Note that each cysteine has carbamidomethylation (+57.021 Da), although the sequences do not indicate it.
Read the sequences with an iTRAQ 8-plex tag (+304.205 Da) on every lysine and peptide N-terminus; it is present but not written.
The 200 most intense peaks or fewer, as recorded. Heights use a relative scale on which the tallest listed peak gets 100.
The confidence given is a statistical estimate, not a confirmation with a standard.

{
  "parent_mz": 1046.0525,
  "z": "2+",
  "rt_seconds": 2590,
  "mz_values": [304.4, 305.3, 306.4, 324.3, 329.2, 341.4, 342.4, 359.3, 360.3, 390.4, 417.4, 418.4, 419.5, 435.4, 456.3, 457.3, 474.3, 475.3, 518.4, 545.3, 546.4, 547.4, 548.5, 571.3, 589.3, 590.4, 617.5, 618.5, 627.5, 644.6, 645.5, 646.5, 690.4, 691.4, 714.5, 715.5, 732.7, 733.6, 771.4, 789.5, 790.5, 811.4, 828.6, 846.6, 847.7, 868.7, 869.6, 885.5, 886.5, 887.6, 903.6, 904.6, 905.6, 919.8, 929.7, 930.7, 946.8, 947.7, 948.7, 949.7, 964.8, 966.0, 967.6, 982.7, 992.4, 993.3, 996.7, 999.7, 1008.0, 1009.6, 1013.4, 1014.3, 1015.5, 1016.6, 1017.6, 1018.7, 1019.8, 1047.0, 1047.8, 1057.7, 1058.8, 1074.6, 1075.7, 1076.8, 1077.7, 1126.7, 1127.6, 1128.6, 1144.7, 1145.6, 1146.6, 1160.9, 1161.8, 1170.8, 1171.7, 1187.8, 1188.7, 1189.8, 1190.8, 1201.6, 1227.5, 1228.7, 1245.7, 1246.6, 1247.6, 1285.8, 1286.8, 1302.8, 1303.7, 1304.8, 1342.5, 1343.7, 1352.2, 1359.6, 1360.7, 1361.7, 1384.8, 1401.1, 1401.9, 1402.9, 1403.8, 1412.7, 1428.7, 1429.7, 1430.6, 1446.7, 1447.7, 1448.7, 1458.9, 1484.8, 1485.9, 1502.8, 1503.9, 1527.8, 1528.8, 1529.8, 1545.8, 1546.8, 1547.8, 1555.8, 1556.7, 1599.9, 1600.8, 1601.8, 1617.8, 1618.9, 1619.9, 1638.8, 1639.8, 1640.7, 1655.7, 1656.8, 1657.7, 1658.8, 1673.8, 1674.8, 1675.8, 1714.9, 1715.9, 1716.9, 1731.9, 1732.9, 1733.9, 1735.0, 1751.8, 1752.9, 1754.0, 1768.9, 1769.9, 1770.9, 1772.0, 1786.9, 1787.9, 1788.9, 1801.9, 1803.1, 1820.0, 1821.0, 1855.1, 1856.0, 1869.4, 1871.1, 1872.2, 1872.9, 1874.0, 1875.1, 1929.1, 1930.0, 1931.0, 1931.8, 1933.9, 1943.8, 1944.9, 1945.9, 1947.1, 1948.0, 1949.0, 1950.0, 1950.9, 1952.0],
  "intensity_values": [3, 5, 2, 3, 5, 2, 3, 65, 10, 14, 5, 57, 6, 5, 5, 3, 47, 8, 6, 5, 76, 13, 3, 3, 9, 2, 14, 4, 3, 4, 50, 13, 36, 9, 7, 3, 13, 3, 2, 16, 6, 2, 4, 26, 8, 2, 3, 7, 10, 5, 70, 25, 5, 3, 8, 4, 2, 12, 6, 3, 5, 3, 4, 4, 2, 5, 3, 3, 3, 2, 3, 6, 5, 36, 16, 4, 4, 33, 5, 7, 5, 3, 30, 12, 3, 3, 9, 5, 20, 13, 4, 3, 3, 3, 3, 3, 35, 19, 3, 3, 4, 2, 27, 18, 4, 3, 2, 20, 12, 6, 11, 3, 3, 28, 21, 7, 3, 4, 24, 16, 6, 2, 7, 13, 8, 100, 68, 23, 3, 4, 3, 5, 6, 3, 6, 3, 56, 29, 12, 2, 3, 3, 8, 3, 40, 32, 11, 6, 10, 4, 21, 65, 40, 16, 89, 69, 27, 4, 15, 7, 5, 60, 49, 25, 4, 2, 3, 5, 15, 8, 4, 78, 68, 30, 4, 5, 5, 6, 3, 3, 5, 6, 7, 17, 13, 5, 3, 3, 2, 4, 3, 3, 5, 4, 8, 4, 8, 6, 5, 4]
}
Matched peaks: 359.3 [y3 +SPR], 474.3 [y4 +D], 589.3 [y5 +D], 690.4 [y6 +T], 789.5 [y7 +V], 903.6 [y8 +N], 1016.6 [y9 +I], 1144.7 [y10 +Q], 1245.7 [y11 +T], 1359.6 [y12 +N], 1446.7 [y13 +S], 1545.8 [y14 +V], 1673.8 [y15 +Q], 418.4 [b1 +I], 546.4 [b2 +Q], 645.5 [b3 +V], 732.7 [b4 +S], 846.6 [b5 +N], 947.7 [b6 +T], 1075.7 [b7 +Q], 1188.7 [b8 +I], 1302.8 [b9 +N], 1401.9 [b10 +V], 1502.8 [b11 +T], 1732.9 [b13 +DD], 1820.0 [b14 +S], 456.3 [y4-H2O], 571.3 [y5-H2O], 771.4 [y7-H2O], 885.5 [y8-H2O], 886.5 [y8-NH3], 1127.6 [y10-NH3], 1428.7 [y13-H2O], 1429.7 [y13-NH3], 1527.8 [y14-H2O], 1528.8 [y14-NH3], 627.5 [b3-H2O], 714.5 [b4-H2O], 1057.7 [b7-H2O], 1170.8 [b8-H2O], 1171.7 [b8-NH3], 1285.8 [b9-NH3], 1384.8 [b10-NH3], 1484.8 [b11-H2O], 1599.9 [b12-H2O], 1714.9 [b13-H2O], 1715.9 [b13-NH3], 1801.9 [b14-H2O], 390.4 [a1], 518.4 [a2], 617.5 [a3], 360.3 [y3 M+1], 419.5 [b1 M+1], 475.3 [y4 M+1], 547.4 [b2 M+1], 590.4 [y5 M+1], 646.5 [b3 M+1], 691.4 [y6 M+1], 733.6 [b4 M+1], 790.5 [y7 M+1], 847.7 [b5 M+1], 887.6 [y8-NH3 M+1], 904.6 [y8 M+1], 948.7 [b6 M+1], 1017.6 [y9 M+1], 1058.8 [b7-H2O M+1], 1076.8 [b7 M+1], 1128.6 [y10-NH3 M+1], 1145.6 [y10 M+1], 1189.8 [b8 M+1], 1246.6 [y11 M+1], 1286.8 [b9-NH3 M+1], 1303.7 [b9 M+1], 1360.7 [y12 M+1], 1402.9 [b10 M+1], 1430.6 [y13-NH3 M+1], 1447.7 [y13 M+1], 1503.9 [b11 M+1], 1529.8 [y14-NH3 M+1], 1546.8 [y14 M+1], 1674.8 [y15 M+1], 1716.9 [b13-NH3 M+1], 1733.9 [b13 M+1], 1803.1 [b14-H2O M+1], 1821.0 [b14 M+1]
Possible peptides:
* IQVSNTQINVTDDSPR	99%
Mods: only the fixed ones
Chemical formula: C80[13C]7H147N26[15N]O32
Calculated mass: 2090.0911 Da
Error: -0.3 ppm
Explained intensity: 64%
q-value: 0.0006
Source protein: Similar to CG31653-PA, isoform CRA_a (Bltp3b, A6IFS5)
Location: 1312-1327
Observed mass: 2090.090 Da
Residues whose order the peaks leave open: P15-R16

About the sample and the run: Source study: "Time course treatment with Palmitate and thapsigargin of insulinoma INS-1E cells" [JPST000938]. The sample comes from Rattus rattus. Conditions of this sample: material: INS-1E insulinoma cells; strain: INS-1E. Proteolysis was carried out with trypsin. Fragmentation by CID; spectra measured on LTQ Orbitrap Velos. Low-resolution MS/MS; allow 0.5 m/z on fragment masses.